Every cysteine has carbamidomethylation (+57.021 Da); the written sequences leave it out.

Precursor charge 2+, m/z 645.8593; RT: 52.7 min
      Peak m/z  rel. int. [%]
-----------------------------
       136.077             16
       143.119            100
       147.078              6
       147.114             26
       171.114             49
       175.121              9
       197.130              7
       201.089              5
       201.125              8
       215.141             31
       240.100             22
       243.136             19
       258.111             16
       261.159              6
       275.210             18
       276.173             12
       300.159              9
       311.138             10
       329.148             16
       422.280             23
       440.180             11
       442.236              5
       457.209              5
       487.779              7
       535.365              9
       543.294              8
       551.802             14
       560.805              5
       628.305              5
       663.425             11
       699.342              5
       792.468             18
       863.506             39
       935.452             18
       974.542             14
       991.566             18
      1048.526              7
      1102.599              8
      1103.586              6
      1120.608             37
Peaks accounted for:
y1 +K: 147.11
y2 +K: 275.21
y3 +F: 422.28
y4 +I: 535.37
y5 +Q: 663.43
y6 +E: 792.47
y7 +A: 863.51
y8 +Q: 991.57
y9 +E: 1120.61
y9 2+: 560.81
b2 +AV: 171.11
b3 +E: 300.16
b6 +QAE: 628.31
y8-NH3: 974.54
y9-H2O: 1102.60
y9-NH3: 1103.59
y9-H2O 2+: 551.80
a2: 143.12
internal AE: 201.09
internal EQ-H2O: 240.10
internal EQ: 258.11
internal FK: 276.17
internal EQA-H2O: 311.14
internal EQA: 329.15
internal AEQI: 442.24
internal QAEQ: 457.21
Ranking:
#1 AVEQAEQIFKK | firm
Mods: none | Calculated mass: 1289.6980 Da | Precursor error: +4.7 ppm | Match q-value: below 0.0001 | Protein match: Rab proteins geranylgeranyltransferase component A (101740100, A0A8R1WKF3) | Taxon: Bombyx mori

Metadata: Sample source (organism): Bombyx mori. Experimental condition: material: whole animal; time: egg, freshly laid (white); stage: egg. The proteins underwent trypsin digestion. Mass spectrometer: Orbitrap Exploris 480. Fragmentation method: HCD.